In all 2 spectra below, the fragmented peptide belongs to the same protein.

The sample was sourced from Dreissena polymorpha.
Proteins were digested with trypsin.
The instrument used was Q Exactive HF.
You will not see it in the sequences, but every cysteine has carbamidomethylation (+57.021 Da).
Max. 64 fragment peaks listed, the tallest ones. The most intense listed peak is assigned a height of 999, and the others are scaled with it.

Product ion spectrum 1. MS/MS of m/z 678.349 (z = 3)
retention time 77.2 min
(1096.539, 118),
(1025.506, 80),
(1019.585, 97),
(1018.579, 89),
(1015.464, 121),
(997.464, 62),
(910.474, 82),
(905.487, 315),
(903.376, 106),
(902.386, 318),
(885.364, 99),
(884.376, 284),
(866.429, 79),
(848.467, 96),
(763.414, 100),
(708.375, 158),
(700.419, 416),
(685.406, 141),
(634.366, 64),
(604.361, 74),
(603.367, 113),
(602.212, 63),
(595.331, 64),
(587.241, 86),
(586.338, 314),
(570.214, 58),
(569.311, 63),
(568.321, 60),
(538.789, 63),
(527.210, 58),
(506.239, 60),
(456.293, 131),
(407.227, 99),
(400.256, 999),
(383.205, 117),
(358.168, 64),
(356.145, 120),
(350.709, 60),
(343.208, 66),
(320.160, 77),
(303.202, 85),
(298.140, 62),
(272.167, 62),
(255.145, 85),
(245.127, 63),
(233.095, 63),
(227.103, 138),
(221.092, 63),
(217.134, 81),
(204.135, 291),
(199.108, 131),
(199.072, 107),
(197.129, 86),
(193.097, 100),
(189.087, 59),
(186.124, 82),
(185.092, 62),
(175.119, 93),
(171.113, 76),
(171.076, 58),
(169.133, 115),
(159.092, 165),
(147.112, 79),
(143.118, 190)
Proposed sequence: ESVNDKNDILGYVWPVGK - very high, 99%
Ion assignments:
* 147.112 = y1 +K
* 204.135 = y2 +G
* 303.202 = y3 +V
* 400.256 = y4 +P
* 586.338 = y5 +W
* 685.406 = y6 +V
* 343.208 = y6²⁺
* 848.467 = y7 +Y
* 905.487 = y8 +G
* 1018.579 = y9 +L
* 902.386 = b8
* 1015.464 = b9 +I
* 186.124 = y2-H2O
* 569.311 = y5-NH3
* 199.072 = b2-H2O
* 298.140 = b3-H2O
* 527.210 = b5-H2O
* 884.376 = b8-H2O
* 885.364 = b8-NH3
* 997.464 = b9-H2O
* 189.087 = a2
* 143.118 = internal-LG-CO
* 169.133 = internal-PV-CO
* 171.113 = internal-LG
* 193.097 = internal-GY-CO
* 197.129 = internal-PV
* 221.092 = internal-GY
* 320.160 = internal-GYV
* 383.205 = internal-VWP
* 506.239 = internal-GYVW
* 159.092 = immonium W
* 1019.585 = y9 isotope

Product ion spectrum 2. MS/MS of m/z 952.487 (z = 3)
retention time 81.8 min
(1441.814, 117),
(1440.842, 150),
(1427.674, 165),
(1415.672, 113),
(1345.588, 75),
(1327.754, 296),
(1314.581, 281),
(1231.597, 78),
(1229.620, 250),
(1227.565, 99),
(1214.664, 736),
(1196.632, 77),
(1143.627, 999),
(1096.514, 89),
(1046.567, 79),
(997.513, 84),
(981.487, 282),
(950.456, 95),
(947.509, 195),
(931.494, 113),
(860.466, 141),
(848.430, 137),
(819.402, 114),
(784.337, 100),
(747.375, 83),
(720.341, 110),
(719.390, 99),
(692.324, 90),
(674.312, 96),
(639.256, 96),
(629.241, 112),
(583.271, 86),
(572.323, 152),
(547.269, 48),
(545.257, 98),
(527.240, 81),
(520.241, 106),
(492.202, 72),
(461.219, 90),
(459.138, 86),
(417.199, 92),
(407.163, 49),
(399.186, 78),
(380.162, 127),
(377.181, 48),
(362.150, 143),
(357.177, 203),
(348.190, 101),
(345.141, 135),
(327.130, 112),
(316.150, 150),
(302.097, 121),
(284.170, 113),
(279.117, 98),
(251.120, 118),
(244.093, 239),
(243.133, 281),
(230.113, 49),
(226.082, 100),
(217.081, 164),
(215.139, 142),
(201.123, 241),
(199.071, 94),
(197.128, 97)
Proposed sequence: SIDTQFMWGDSFLIAPVVEQGHLHK - high, 90%
Ion assignments:
* 284.170 = y2 +HK
* 719.390 = y6
* 848.430 = y7 +E
* 947.509 = y8 +V
* 1046.567 = y9 +V
* 1143.627 = y10 +P
* 572.323 = y10²⁺
* 1214.664 = y11 +A
* 1327.754 = y12 +I
* 1440.842 = y13 +L
* 201.123 = b2 +SI
* 316.150 = b3 +D
* 417.199 = b4 +T
* 545.257 = b5 +Q
* 692.324 = b6 +F
* 1196.632 = y11-H2O
* 399.186 = b4-H2O
* 527.240 = b5-H2O
* 674.312 = b6-H2O
* 197.128 = internal-PV
* 199.071 = internal-DT-H2O
* 217.081 = internal-DT
* 230.113 = internal-TQ
* 251.120 = internal-FM-CO
* 279.117 = internal-FM
* 327.130 = internal-DTQ-H2O
* 345.141 = internal-DTQ
* 348.190 = internal-SFL
* 357.177 = internal-VEQ
* 377.181 = internal-TQF

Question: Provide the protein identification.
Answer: Maltase (DPMN_083432, A0A9D3Y8W0).